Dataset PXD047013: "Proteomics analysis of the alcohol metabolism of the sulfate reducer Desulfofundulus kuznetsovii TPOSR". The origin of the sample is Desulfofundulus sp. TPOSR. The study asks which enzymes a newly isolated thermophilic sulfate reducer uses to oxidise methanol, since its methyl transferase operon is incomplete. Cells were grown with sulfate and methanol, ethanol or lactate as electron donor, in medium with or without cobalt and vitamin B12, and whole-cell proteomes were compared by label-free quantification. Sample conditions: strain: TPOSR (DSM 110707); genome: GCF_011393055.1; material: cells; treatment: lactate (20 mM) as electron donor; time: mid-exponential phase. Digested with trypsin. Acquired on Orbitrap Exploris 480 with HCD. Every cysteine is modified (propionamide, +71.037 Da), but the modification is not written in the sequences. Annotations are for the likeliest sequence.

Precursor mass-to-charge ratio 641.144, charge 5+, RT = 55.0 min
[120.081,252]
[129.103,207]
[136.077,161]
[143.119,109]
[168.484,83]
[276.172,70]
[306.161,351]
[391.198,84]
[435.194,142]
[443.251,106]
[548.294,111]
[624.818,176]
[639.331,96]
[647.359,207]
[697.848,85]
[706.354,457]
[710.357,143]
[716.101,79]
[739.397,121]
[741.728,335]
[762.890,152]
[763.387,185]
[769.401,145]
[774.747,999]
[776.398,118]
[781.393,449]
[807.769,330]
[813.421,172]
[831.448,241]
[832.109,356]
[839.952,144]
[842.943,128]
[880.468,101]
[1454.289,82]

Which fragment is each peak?
y2 (306.161) | y4 (548.294) | y5 (647.359) | y10²⁺ (624.818) | y11²⁺ (706.354) | y12²⁺ (762.890) | y13²⁺ (813.421) | y18³⁺ (741.728) | y19³⁺ (774.747) | y20³⁺ (807.769) | y21³⁺ (831.448) | b2 (276.172) | b6 (710.357) | b7 (781.393) | b7²⁺ (391.198) | b8 (880.468) | b13²⁺ (739.397) | y7-H2O²⁺ (443.251) | y11-NH3²⁺ (697.848) | b7-H2O (763.387) | imm. F (120.081) | imm. Y (136.077)

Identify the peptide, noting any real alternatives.
FKSEFAAVVDRVQVTIYTDEQKVLEMR - very high

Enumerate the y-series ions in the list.
y2, y4, y5, y10, y11, y12, y13, y18, y19, y20 and y21.

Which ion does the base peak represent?
What appears at m/z 774.747 is y19³⁺, namely the last 19 residues (VDRVQVTIYTDEQKVLEMR), charge 3+.